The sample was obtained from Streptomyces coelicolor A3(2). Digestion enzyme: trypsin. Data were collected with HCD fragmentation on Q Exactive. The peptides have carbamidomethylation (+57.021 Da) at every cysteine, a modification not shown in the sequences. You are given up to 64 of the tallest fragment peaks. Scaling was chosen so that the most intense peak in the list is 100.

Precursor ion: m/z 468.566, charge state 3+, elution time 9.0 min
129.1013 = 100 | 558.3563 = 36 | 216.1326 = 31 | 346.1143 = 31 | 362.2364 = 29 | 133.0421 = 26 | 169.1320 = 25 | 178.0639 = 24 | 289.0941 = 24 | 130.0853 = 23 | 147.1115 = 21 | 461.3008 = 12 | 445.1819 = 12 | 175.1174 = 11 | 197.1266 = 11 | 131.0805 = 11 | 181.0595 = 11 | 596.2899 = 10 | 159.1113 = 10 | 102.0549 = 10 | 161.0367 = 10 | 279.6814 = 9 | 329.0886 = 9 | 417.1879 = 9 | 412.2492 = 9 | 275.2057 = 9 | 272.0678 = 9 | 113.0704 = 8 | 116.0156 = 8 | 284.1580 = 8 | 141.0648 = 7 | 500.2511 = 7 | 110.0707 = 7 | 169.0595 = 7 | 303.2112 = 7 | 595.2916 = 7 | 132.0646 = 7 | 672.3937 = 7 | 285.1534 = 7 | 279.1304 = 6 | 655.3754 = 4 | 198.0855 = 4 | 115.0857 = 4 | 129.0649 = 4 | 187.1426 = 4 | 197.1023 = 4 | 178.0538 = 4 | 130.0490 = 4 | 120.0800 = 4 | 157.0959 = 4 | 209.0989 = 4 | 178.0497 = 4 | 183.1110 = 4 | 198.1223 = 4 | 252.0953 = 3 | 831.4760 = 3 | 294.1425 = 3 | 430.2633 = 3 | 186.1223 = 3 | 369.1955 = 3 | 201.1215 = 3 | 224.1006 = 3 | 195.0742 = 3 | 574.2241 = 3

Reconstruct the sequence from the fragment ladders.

The 3+ precursor at m/z 468.566 corresponds to a neutral mass of 1402.676 Da.

y series, C-terminal end first, starting from the mass of water plus a proton (19.018):
y1 147.1115: +128.0937 = K
y2 275.2057: +128.0942 = K
y3 362.2364: +87.0307 = S
y4 461.3008: +99.0644 = V
y5 558.3563: +97.0555 = P
y6 672.3937: +114.0374 = N
MH+ - last y ion: 731.29 = residues not identified by this step

b series, N-terminal end first, starting from the mass of a proton (1.007):
b2 289.0941: +288.0868 = a gap that fits C(+57.02) + Q (order open)
b3 346.1143: +57.0202 = G
b4 445.1819: +99.0676 = V
b5 574.2241: +129.0422 = E

Between the cleavages of b 574.2241 and y 672.3937, by the precursor mass: 158.07 = a gap that fits A + S, or G + T (order open)

These steps get as far as [288.0868 Da]GVE[158.07 Da]NPVSKK, leaving the gaps open.

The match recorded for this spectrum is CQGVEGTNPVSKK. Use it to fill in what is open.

288.0868 Da is C[Carbamidomethyl]Q, whose residues add up to 288.089.
158.07 Da is GT, whose residues add up to 158.069.
The whole peptide comes to 1402.687 Da, against 1402.676 measured.

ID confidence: confident
Annotated peaks: 102.0549 Imm-E, 129.1013 y1-H2O, 130.0853 y1-NH3, 133.0421 a1, 147.1115 y1, 272.0678 b2-NH3, 275.2057 y2, 279.6814 y5++, 284.1580 internal PVS, 285.1534 internal QGV, 289.0941 b2, 329.0886 b3-NH3, 346.1143 b3, 362.2364 y3, 412.2492 internal PVSK, 417.1879 a4, 445.1819 b4, 461.3008 y4, 558.3563 y5, 574.2241 b5, 655.3754 y6-NH3, 672.3937 y6